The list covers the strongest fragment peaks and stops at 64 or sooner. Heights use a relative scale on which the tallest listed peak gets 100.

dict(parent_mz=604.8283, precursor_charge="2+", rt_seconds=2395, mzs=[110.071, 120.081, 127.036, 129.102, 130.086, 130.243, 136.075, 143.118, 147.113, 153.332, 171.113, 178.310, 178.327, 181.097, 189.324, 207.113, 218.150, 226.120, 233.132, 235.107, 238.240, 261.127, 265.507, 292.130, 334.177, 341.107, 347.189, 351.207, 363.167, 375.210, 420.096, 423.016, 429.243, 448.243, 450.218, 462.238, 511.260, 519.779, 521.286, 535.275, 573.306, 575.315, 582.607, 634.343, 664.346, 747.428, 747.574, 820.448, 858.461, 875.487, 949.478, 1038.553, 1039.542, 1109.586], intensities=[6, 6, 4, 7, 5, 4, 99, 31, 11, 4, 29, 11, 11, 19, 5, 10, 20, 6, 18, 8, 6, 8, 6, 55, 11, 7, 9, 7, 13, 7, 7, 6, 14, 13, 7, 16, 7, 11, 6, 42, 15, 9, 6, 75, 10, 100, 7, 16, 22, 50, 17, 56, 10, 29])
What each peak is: y1 at 147.113, y2 at 218.150, y3 at 347.189, y4 at 448.243, y5 at 535.275, y6 at 634.343, y7 at 747.428, y8 at 875.487, y9 at 1038.553, y9^2 at 519.779, y10 at 1109.586, b2 at 171.113, b3 at 334.177, b4 at 462.238, b5 at 575.315, y1-H2O at 129.102, y1-NH3 at 130.086, y8-NH3 at 858.461, y8-H2O^2 at 429.243, y9-NH3^2 at 511.260, a2 at 143.118, internal AY-CO at 207.113, internal AY at 235.107, internal YQ at 292.130, internal AYQ at 363.167, Y immonium at 136.075
Suggested sequence: VAYQIVSTEAK, confident
PTMs: none | Theoretical neutral mass: 1207.6449 Da | Error: -2.3 ppm | Explained intensity: 76% | Bonds covered: 10 of 10 | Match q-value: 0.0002 | Residues whose order the peaks leave open: none

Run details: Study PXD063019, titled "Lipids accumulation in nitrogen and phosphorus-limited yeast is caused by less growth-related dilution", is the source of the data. Species listed for the study: Yarrowia lipolytica and Rhodotorula toruloides. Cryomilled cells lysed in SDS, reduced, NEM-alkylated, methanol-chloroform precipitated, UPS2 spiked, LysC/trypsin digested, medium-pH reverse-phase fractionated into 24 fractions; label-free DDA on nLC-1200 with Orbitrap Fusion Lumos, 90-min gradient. Recorded for this sample: strain: IFO0880; material: cells; method: label-free data-dependent acquisition, Orbitrap Fusion Lumos. Digested with trypsin. Fragmentation used: HCD.